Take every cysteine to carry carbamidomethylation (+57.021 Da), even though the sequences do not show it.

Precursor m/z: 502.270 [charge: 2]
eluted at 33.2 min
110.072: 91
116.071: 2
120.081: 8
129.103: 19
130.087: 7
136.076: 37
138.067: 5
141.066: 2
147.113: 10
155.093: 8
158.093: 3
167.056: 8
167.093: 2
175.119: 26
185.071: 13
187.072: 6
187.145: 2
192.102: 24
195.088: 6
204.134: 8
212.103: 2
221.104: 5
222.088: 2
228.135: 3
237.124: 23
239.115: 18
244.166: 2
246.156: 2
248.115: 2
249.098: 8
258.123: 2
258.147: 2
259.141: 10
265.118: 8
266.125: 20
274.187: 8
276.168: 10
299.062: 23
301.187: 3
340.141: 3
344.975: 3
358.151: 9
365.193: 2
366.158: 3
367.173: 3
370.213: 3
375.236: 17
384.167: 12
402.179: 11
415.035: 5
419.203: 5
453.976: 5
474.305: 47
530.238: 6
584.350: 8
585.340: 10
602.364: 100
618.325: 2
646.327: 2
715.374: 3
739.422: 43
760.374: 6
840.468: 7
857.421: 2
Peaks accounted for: y1 at 175.119, y2 at 276.168, y3 at 375.236, y4 at 474.305, y5 at 602.364, y6 at 739.422, y6^2 at 370.213, y7 at 840.468, b2 at 265.118, b3 at 402.179, b4 at 530.238, y1-NH3 at 158.093, y2-NH3 at 259.141, y5-H2O at 584.350, y5-NH3 at 585.340, b3-H2O at 384.167, a2 at 237.124, internal TH-H2O at 221.104, internal QV at 228.135, internal TH at 239.115, internal HQ at 266.125, internal HQV at 365.193, internal THQ at 367.173, imm H at 110.072, imm Y at 136.076
Potential peptides:
1. YTHQVVTR, 0.99
Molecular formula: C44H70N14O13
Calculated monoisotopic mass: 1002.5247 Da
Matched intensity: 69%
Bonds covered: 7 of 7
Protein match: Cyclin-dependent kinase 7 (CDK7, P50613)
Position in protein: 169-176
Species: Homo sapiens
Order not fixed by the main ion series: none

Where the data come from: The sample material stems from Homo sapiens. Conditions of this sample: strain: HEK293T; material: cells; method: Q Exactive, data-dependent MS/MS. The method of fragmentation was HCD.